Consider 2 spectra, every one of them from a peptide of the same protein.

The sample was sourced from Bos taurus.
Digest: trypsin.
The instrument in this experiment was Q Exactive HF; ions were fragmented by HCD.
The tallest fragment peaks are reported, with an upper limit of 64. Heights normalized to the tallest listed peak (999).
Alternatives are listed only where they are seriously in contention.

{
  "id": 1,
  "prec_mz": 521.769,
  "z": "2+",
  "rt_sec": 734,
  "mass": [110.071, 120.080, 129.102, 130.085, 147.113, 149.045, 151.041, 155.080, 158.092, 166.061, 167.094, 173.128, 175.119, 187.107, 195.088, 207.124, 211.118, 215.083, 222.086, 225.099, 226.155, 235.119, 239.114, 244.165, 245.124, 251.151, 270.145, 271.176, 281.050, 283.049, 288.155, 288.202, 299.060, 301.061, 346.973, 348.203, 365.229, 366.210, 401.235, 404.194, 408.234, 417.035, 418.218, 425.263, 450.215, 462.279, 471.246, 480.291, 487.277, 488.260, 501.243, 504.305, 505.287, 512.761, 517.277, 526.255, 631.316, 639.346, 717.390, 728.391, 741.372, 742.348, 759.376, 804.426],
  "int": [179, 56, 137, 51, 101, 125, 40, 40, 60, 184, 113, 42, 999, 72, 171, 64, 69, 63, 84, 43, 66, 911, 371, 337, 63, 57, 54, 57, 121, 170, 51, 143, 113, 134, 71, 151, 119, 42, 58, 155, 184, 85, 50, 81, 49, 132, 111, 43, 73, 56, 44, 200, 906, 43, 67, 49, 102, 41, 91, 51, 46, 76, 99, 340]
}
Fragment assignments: 110.071: Imm-H, 129.102: y_1-18, 130.085: y_1-17, 147.113: y_1, 211.118: a_2, 226.155: y_2-18, 239.114: b_2, 244.165: y_2, 270.145: int SSL-18, 288.155: int SSL, 401.235: int SSLL, 404.194: y_3, 471.246: y_8^2, 512.761: precursor-18^2, 517.277: y_4, 526.255: b_5, 639.346: b_6, 717.390: y_6, 804.426: y_7
Best hit: THSSLLC[+57.0215]PK [very strong]

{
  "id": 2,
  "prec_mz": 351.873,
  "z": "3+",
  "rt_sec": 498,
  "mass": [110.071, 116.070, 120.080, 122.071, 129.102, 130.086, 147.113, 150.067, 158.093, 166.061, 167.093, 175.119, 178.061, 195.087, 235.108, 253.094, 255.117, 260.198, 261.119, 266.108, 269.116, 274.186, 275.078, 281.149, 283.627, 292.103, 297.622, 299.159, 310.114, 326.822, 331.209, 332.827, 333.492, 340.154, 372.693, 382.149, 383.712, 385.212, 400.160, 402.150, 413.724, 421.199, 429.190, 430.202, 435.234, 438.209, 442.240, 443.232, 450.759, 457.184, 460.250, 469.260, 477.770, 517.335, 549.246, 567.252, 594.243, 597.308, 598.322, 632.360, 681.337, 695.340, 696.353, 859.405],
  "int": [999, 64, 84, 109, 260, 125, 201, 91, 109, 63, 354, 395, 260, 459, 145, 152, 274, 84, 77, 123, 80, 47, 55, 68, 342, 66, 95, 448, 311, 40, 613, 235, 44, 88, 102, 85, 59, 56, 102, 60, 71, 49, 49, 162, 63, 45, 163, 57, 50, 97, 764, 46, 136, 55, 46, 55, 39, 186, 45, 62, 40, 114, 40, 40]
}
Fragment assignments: 110.071: Imm-H, 129.102: y_1-18, 130.086: y_1-17, 147.113: y_1, 260.198: y_2, 385.212: y_7^2, 413.724: y_8^2, 469.260: y_9-17^2, 477.770: y_9^2, 517.335: y_5, 632.360: y_6, 681.337: b_7
Best hit: VKGHDGSLLK [very strong]
Another precursor seems to contribute: GHDFHEGVR [z=3] - 175.119: y_1, 195.087: b_2, 274.186: y_2, 310.114: b_3, 331.209: y_3, 457.184: b_4, 460.250: y_4, 594.243: b_5, 597.308: y_5, 859.405: y_7

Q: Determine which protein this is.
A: Alpha-2-macroglobulin like 1 (A2ML1, F1MB32).

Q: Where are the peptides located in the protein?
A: VKGHDGSLLK (365-374), THSSLLCPK (917-925).

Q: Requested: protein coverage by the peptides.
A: 1% of the sequence (19 out of 1458 residues).